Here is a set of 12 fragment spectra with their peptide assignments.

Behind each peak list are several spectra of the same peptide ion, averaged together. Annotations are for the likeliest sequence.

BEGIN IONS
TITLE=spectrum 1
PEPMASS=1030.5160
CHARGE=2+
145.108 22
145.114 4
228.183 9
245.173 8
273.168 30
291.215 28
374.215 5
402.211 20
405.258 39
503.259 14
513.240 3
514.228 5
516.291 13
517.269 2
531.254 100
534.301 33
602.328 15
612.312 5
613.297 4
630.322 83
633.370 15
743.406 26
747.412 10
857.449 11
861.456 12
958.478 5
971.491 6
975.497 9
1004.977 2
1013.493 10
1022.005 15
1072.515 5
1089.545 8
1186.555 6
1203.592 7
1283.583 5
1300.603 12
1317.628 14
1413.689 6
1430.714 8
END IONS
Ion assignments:
* 291.215 = y1
* 405.258 = y2
* 534.301 = y3
* 633.370 = y4
* 747.412 = y5
* 861.456 = y6
* 975.497 = y7
* 1089.545 = y8
* 1203.592 = y9
* 1317.628 = y10
* 1430.714 = y11
* 273.168 = b1
* 402.211 = b2
* 531.254 = b3
* 630.322 = b4
* 743.406 = b5
* 857.449 = b6
* 971.491 = b7
* 516.291 = y3-H2O
* 517.269 = y3-NH3
* 958.478 = y7-NH3
* 1072.515 = y8-NH3
* 1186.555 = y9-NH3
* 1300.603 = y10-NH3
* 1413.689 = y11-NH3
* 513.240 = b3-H2O
* 514.228 = b3-NH3
* 612.312 = b4-H2O
* 613.297 = b4-NH3
* 245.173 = a1
* 374.215 = a2
* 503.259 = a3
* 602.328 = a4
* 1022.005 = precursor-NH3^2
* 145.108 = whole tag
Shortlist:
#1 (+144.10)-QEEVINNNNNNVENK(+144.10): 99%
PTMs: an iTRAQ 4-plex tag on the N-terminus and an iTRAQ 4-plex tag on K15

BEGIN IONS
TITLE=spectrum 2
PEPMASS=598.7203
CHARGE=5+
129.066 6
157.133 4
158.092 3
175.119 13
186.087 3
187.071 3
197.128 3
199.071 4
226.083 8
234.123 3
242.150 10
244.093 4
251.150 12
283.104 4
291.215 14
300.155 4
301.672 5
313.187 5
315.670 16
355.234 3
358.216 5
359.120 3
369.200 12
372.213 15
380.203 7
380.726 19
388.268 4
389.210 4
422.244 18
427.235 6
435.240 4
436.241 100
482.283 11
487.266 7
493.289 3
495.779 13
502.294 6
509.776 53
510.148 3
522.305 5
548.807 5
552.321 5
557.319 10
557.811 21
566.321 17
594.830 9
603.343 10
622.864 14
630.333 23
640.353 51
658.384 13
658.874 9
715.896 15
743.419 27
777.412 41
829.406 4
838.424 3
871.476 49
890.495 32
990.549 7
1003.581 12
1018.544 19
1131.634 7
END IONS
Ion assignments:
* 175.119 = y1
* 369.200 = y3
* 482.283 = y4
* 640.353 = y6
* 777.412 = y7
* 389.210 = y7^2
* 890.495 = y8
* 1003.581 = y9
* 502.294 = y9^2
* 622.864 = y11^2
* 658.384 = y12^2
* 251.150 = b3^2
* 630.333 = b4
* 315.670 = b4^2
* 743.419 = b5
* 372.213 = b5^2
* 871.476 = b6
* 436.241 = b6^2
* 1018.544 = b7
* 509.776 = b7^2
* 1131.634 = b8
* 566.321 = b8^2
* 594.830 = b9^2
* 158.092 = y1-NH3
* 380.203 = y7-H2O^2
* 493.289 = y9-H2O^2
* 427.235 = b6-H2O^2
* 557.811 = b8-NH3^2
* 829.406 = b13-NH3^2
* 990.549 = a7
* 186.087 = int. GQ
* 187.071 = int. DA
* 226.083 = int. NE-H2O
* 242.150 = int. LQ
* 244.093 = int. NE
* 300.155 = int. DAL
* 313.187 = int. ALQ
* 355.234 = int. LQI
* 359.120 = int. NED
* 658.874 = y12^2 isotope
Shortlist:
#1 (+144.10)-RAEELQFIGQNEDALQILHSAIGHR: 99%
PTMs: an iTRAQ 4-plex tag on the N-terminus

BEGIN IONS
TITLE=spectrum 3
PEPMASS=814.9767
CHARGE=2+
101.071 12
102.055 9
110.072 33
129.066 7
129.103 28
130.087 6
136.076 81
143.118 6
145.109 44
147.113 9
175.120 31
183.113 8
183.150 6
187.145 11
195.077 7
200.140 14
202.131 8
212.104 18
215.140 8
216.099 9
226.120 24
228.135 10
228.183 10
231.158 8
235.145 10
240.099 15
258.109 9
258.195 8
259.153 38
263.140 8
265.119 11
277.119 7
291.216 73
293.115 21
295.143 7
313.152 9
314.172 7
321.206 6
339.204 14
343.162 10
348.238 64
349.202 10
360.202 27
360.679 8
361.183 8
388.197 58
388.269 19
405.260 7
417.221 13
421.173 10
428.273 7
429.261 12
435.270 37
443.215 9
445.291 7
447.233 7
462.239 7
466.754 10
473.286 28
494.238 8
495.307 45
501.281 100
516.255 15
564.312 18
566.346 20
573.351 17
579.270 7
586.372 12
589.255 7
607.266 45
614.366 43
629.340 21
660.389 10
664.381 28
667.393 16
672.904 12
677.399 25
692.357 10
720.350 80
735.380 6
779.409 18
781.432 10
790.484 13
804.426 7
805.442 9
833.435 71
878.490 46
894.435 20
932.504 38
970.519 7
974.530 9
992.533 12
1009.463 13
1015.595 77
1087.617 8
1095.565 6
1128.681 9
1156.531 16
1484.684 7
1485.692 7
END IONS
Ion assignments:
* 291.216 = y1
* 348.238 = y2
* 435.270 = y3
* 564.312 = y4
* 677.399 = y5
* 790.484 = y6
* 1015.595 = y8
* 1128.681 = y9
* 259.153 = b1
* 388.197 = b2
* 501.281 = b3
* 614.366 = b4
* 231.158 = a1
* 360.202 = a2
* 473.286 = a3
* 586.372 = a4
* 339.204 = int. LPQ
* 101.071 = imm(Q)
* 102.055 = imm(E)
* 145.109 = whole tag
Shortlist:
#1 (+144.10)-NELLPQILESGK(+144.10): 99%
PTMs: an iTRAQ 4-plex tag on the N-terminus and an iTRAQ 4-plex tag on K12

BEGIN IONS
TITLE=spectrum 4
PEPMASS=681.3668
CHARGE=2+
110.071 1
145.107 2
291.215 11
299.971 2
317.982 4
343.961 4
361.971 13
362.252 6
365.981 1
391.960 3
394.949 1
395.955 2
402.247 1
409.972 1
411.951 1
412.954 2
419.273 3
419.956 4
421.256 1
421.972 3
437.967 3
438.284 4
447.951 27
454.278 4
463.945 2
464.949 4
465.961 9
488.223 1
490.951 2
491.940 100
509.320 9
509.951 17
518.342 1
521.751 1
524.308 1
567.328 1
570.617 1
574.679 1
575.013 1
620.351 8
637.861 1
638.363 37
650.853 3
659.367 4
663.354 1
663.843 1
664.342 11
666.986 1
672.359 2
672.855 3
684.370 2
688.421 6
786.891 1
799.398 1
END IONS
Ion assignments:
* 291.215 = y1
* 362.252 = y2
* 419.273 = y3
* 518.342 = y4
* 488.223 = b3
* 402.247 = y3-NH3
* 672.359 = precursor-H2O^2
* 672.855 = precursor-NH3^2
* 145.107 = whole tag
Shortlist:
#1 (+144.10)-NNDENLVGAK(+144.10): 90%
PTMs: an iTRAQ 4-plex tag on the N-terminus and an iTRAQ 4-plex tag on K10

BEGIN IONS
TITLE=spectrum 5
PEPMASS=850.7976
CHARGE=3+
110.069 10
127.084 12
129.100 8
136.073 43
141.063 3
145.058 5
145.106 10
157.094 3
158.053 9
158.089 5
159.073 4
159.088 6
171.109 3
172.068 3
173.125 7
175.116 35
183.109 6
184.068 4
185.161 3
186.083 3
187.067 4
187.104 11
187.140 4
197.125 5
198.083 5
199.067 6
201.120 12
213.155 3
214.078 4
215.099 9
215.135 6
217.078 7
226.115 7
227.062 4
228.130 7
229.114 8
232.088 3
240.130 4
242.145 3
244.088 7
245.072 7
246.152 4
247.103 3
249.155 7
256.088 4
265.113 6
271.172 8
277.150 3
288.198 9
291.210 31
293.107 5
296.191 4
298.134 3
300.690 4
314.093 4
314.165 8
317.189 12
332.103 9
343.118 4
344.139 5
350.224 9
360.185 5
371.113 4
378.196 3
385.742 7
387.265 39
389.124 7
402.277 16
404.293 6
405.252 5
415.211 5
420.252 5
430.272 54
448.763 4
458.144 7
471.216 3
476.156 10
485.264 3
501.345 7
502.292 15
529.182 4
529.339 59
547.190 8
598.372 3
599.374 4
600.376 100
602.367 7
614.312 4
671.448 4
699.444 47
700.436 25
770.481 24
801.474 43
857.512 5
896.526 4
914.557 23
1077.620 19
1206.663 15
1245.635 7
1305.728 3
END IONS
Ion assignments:
* 175.116 = y1
* 288.198 = y2
* 387.265 = y3
* 502.292 = y4
* 700.436 = y6
* 801.474 = y7
* 1077.620 = y9
* 1206.663 = y10
* 1305.728 = y11
* 246.152 = b1
* 317.189 = b2
* 430.272 = b3
* 529.339 = b4
* 600.376 = b5
* 699.444 = b6
* 770.481 = b7
* 857.512 = b8
* 1245.635 = b12
* 158.089 = y1-NH3
* 271.172 = y2-NH3
* 485.264 = y4-NH3
* 896.526 = b9-H2O
* 402.277 = a3
* 501.345 = a4
* 671.448 = a6
* 141.063 = int. AS-H2O
* 145.058 = int. SG
* 159.073 = int. AS
* 171.109 = int. VA
* 173.125 = int. TV-CO
* 183.109 = int. TV-H2O
* 185.161 = int. LV-CO
* 187.104 = int. DV-CO
* 187.140 = int. IT-CO
* 197.125 = int. IT-H2O
* 199.067 = int. SE-H2O
* 201.120 = int. TV
* 213.155 = int. LV
* 214.078 = int. SGS-H2O
* 215.099 = int. DV
* 215.135 = int. IT
* 217.078 = int. SE
* 227.062 = int. ED-H2O
* 229.114 = int. VE
* 232.088 = int. SGS
* 242.145 = int. AVA
* 245.072 = int. ED
* 249.155 = int. YI-CO
* 265.113 = int. EY-CO
* 277.150 = int. YI
* 293.107 = int. EY
* 314.093 = int. SED-H2O
* 314.165 = int. VVD
* 332.103 = int. SED
* 344.139 = int. EDV
* 360.185 = int. YIT-H2O
* 378.196 = int. YIT
* 389.124 = int. GSED
* 415.211 = int. TVVD
* 136.073 = imm(Y)
* 145.106 = whole tag
Shortlist:
#1 (+144.10)-TALVAVASGSEDVEYITVVDVLR: 99%
PTMs: an iTRAQ 4-plex tag on the N-terminus

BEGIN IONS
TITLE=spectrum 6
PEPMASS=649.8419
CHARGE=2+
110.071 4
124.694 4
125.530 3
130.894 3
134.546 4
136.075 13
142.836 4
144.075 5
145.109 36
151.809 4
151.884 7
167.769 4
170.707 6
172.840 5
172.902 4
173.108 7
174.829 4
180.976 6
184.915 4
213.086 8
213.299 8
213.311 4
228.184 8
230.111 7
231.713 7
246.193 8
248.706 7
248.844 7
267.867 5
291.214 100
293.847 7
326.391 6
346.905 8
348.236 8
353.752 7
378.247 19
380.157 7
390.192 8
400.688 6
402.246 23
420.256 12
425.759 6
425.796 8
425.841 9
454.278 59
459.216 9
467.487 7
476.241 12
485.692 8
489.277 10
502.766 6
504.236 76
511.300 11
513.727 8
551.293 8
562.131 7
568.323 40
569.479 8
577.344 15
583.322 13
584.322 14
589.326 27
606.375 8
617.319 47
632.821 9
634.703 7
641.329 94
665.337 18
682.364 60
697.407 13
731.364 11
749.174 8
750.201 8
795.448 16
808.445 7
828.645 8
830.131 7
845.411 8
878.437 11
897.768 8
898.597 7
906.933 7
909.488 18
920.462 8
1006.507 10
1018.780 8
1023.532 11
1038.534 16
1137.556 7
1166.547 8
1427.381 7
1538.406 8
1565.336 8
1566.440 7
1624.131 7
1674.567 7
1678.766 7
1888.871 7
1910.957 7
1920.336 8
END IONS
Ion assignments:
* 291.214 = y1
* 454.278 = y2
* 568.323 = y3
* 682.364 = y4
* 795.448 = y5
* 909.488 = y6
* 1023.532 = y7
* 390.192 = b2
* 504.236 = b3
* 617.319 = b4
* 731.364 = b5
* 845.411 = b6
* 551.293 = y3-NH3
* 665.337 = y4-NH3
* 1006.507 = y7-NH3
* 476.241 = a3
* 589.326 = a4
* 641.329 = precursor-NH3^2
* 136.075 = imm(Y)
* 145.109 = whole tag
Shortlist:
#1 (+144.10)-MNNINNYK(+144.10): 99%
PTMs: an iTRAQ 4-plex tag on the N-terminus and an iTRAQ 4-plex tag on K8

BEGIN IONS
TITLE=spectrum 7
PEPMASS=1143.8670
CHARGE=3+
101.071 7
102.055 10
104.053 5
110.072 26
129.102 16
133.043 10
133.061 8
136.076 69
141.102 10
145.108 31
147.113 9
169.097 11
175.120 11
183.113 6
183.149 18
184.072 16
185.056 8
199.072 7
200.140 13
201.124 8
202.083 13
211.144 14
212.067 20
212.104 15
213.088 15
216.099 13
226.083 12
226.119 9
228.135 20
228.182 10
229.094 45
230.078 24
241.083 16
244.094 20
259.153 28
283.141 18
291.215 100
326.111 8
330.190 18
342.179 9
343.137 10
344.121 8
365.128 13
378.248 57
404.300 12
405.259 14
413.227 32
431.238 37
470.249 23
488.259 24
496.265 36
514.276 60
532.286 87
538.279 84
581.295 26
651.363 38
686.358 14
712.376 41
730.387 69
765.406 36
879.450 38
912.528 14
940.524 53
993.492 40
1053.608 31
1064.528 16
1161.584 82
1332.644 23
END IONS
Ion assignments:
* 291.215 = y1
* 378.248 = y2
* 538.279 = y3
* 651.363 = y4
* 765.406 = y5
* 879.450 = y6
* 993.492 = y7
* 1064.528 = y8
* 1161.584 = y9
* 581.295 = y9^2
* 1332.644 = y11
* 259.153 = b1
* 330.190 = b2
* 431.238 = b3
* 532.286 = b4
* 730.387 = b6
* 940.524 = b8
* 1053.608 = b9
* 413.227 = b3-H2O
* 514.276 = b4-H2O
* 712.376 = b6-H2O
* 912.528 = a8
* 141.102 = int. PA-CO
* 169.097 = int. PA
* 183.149 = int. PI-CO
* 200.140 = int. NL-CO
* 211.144 = int. PI
* 212.104 = int. NP
* 216.099 = int. EN-CO
* 226.083 = int. EN-H2O
* 228.135 = int. NL
* 229.094 = int. NN
* 244.094 = int. EN
* 283.141 = int. NPA
* 342.179 = int. NNL
* 343.137 = int. NNN
* 365.128 = int. C(+57.02)GF
* 102.055 = imm(E)
* 133.043 = imm(C(cam))
* 136.076 = imm(Y)
* 145.108 = whole tag
Shortlist:
#1 (+144.10)-NATTPTPILC(+57.02)ENNC(+57.02)GFYGNPANNNLC(+57.02)SK(+144.10): 99%
PTMs: an iTRAQ 4-plex tag on the N-terminus, carbamidomethylation on C10, carbamidomethylation on C14, carbamidomethylation on C26 and an iTRAQ 4-plex tag on K28

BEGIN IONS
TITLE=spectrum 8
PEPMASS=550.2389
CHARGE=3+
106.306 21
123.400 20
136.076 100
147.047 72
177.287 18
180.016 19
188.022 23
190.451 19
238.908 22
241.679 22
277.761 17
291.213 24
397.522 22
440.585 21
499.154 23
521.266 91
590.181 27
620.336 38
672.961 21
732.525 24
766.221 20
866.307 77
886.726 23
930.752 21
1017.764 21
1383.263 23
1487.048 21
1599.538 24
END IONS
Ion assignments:
* 291.213 = y1
* 521.266 = y3
* 620.336 = y4
* 866.307 = b5
* 136.076 = imm(Y)
Shortlist:
#1 (+144.10)-SY(+79.97)DFEYVDDK(+144.10): 90%
#2 (+144.10)-S(+79.97)YDFEYVDDK(+144.10): 10%
PTMs: an iTRAQ 4-plex tag on the N-terminus, phosphorylation on Y2 and an iTRAQ 4-plex tag on K10

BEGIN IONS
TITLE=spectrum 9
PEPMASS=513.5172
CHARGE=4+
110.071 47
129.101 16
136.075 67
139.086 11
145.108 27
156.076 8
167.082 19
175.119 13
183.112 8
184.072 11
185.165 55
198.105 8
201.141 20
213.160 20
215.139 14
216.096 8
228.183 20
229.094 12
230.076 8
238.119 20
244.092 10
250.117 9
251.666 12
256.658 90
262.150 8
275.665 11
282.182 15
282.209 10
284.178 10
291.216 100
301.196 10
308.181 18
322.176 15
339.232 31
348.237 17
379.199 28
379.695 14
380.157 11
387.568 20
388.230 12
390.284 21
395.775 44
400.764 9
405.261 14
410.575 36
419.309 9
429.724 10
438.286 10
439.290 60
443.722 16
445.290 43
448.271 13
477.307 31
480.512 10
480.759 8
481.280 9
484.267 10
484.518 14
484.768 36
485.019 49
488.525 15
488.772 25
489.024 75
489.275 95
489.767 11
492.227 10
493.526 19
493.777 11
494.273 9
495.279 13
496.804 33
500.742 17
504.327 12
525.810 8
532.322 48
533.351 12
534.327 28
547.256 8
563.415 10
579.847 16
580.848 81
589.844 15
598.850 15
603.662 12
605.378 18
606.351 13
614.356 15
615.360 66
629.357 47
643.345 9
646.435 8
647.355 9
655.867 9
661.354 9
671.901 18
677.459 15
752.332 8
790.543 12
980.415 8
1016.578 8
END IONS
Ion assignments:
* 291.216 = y1
* 563.415 = y2
* 282.209 = y2^2
* 677.459 = y3
* 339.232 = y3^2
* 790.543 = y4
* 395.775 = y4^2
* 477.307 = y5^2
* 534.327 = y6^2
* 598.850 = y7^2
* 655.867 = y8^2
* 215.139 = b2^2
* 525.810 = y6-NH3^2
* 589.844 = y7-H2O^2
* 647.355 = y8-NH3^2
* 256.658 = b3-H3PO4^2
* 643.345 = b4-H3PO4
* 322.176 = b4-H3PO4^2
* 379.199 = b5-H3PO4^2
* 443.722 = b6-H3PO4^2
* 500.742 = b7-H3PO4^2
* 489.024 = precursor-H3PO4^4
* 136.075 = imm(Y)
* 145.108 = whole tag
* 379.695 = b5-H3PO4^2 isotope
* 489.275 = precursor-H3PO4^4 isotope
Shortlist:
#1 (+144.10)-RQT(+79.97)MNENYLNK(+144.10)K(+144.10): 99%
PTMs: an iTRAQ 4-plex tag on the N-terminus, phosphorylation on T3, an iTRAQ 4-plex tag on K11 and an iTRAQ 4-plex tag on K12

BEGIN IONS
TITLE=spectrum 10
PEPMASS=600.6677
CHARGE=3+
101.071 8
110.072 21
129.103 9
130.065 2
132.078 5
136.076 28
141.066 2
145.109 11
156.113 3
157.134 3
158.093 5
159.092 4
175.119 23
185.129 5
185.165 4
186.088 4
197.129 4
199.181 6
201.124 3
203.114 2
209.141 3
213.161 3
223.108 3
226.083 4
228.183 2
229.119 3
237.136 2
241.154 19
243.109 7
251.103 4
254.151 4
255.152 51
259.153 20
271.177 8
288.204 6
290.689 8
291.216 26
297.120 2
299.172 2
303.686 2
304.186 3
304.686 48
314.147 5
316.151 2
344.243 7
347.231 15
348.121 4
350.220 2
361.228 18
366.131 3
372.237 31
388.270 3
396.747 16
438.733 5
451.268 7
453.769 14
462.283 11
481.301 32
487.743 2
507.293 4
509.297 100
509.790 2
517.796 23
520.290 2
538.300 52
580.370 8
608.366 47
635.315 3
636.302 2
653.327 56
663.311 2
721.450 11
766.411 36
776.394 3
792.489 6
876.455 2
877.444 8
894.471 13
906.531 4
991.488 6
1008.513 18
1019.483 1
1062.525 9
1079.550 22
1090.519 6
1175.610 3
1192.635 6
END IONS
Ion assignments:
* 175.119 = y1
* 288.204 = y2
* 451.268 = y3
* 538.300 = y4
* 653.327 = y5
* 766.411 = y6
* 894.471 = y7
* 1008.513 = y8
* 1079.550 = y9
* 1192.635 = y10
* 259.153 = b1
* 372.237 = b2
* 509.297 = b3
* 255.152 = b3^2
* 608.366 = b4
* 304.686 = b4^2
* 721.450 = b5
* 361.228 = b5^2
* 792.489 = b6
* 396.747 = b6^2
* 906.531 = b7
* 453.769 = b7^2
* 517.796 = b8^2
* 158.093 = y1-NH3
* 271.177 = y2-NH3
* 520.290 = y4-H2O
* 635.315 = y5-H2O
* 636.302 = y5-NH3
* 876.455 = y7-H2O
* 877.444 = y7-NH3
* 438.733 = y7-H2O^2
* 991.488 = y8-NH3
* 1062.525 = y9-NH3
* 1175.610 = y10-NH3
* 344.243 = a2
* 481.301 = a3
* 580.370 = a4
* 157.134 = int. IA-CO
* 185.129 = int. IA
* 185.165 = int. VI-CO
* 186.088 = int. AN
* 201.124 = int. LD-CO
* 209.141 = int. HV-CO
* 213.161 = int. VI
* 223.108 = int. SY-CO
* 229.119 = int. LD
* 237.136 = int. HV
* 243.109 = int. NQ
* 251.103 = int. SY
* 299.172 = int. IAN
* 314.147 = int. ANQ
* 316.151 = int. LDS
* 348.121 = int. DSY-H2O
* 350.220 = int. IHV
* 366.131 = int. DSY
* 101.071 = imm(Q)
* 110.072 = imm(H)
* 136.076 = imm(Y)
* 145.109 = whole tag
Shortlist:
#1 (+144.10)-NIHVIANQLDSYLR: 99%
PTMs: an iTRAQ 4-plex tag on the N-terminus

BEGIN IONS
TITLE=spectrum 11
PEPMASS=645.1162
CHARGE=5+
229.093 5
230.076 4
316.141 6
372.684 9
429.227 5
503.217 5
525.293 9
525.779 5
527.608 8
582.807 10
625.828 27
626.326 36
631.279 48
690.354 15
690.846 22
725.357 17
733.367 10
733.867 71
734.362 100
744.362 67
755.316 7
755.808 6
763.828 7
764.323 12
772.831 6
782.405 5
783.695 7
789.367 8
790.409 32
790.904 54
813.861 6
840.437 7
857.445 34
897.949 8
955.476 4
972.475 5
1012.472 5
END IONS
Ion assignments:
* 525.293 = y6^2
* 625.828 = y8^2
* 690.354 = y9^2
* 733.867 = y10^2
* 790.409 = y11^2
* 503.217 = b3
* 631.279 = b4
* 744.362 = b5
* 857.445 = b6
* 725.357 = y10-NH3^2
* 229.093 = int. NN
* 230.076 = int. ND
* 429.227 = int. VLSE
* 626.326 = y8^2 isotope
* 690.846 = y9^2 isotope
* 734.362 = y10^2 isotope
* 790.904 = y11^2 isotope
Shortlist:
#1 (+144.10)-QDDQLLNNNNDDVLSESNNENK(+144.10)EK(+144.10): 90%
PTMs: an iTRAQ 4-plex tag on the N-terminus, an iTRAQ 4-plex tag on K22 and an iTRAQ 4-plex tag on K24

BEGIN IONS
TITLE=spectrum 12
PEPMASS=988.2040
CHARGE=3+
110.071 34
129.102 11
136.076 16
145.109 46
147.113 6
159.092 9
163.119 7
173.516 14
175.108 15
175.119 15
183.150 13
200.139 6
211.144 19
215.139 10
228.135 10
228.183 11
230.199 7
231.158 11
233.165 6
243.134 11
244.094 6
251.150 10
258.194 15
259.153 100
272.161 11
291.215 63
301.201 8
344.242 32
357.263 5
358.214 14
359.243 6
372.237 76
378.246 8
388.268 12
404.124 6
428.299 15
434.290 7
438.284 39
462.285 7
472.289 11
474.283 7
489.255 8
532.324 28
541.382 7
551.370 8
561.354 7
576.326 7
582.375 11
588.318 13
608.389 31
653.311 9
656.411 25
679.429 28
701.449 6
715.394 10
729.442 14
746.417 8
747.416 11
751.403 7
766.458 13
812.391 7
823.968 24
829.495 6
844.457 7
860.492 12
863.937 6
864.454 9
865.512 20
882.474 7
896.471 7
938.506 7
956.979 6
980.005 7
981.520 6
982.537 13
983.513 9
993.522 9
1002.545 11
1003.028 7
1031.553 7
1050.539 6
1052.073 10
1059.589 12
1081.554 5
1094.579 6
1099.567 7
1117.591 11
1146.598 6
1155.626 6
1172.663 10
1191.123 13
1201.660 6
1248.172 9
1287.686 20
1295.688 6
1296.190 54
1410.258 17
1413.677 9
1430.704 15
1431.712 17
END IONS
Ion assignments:
* 291.215 = y1
* 438.284 = y2
* 551.370 = y3
* 608.389 = y4
* 679.429 = y5
* 865.512 = y6
* 1059.589 = y8
* 1172.663 = y9
* 1287.686 = y10
* 823.968 = y12^2
* 938.506 = y14^2
* 1052.073 = y16^2
* 1117.591 = y17^2
* 1191.123 = y18^2
* 1296.190 = y20^2
* 864.454 = y20^3
* 259.153 = b1
* 372.237 = b2
* 582.375 = b4
* 729.442 = b5
* 860.492 = b6
* 1201.660 = b9
* 993.522 = y15-H2O^2
* 231.158 = a1
* 344.242 = a2
* 701.449 = a5
* 982.537 = precursor-NH3^3
* 183.150 = int. IP-CO
* 200.139 = int. VQ-CO
* 211.144 = int. IP
* 228.135 = int. VQ
* 358.214 = int. PLF
* 489.255 = int. PLFM
* 588.318 = int. PLFMV
* 110.071 = imm(H)
* 159.092 = imm(W)
* 145.109 = whole tag
Shortlist:
#1 (+144.10)-NIPLFMVQNDSK(+144.10)DLGHWAGLFK(+144.10): 99%
PTMs: an iTRAQ 4-plex tag on the N-terminus, an iTRAQ 4-plex tag on K12 and an iTRAQ 4-plex tag on K22

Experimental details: The sample was sourced from Plasmodium falciparum. Which fragmentation method? HCD.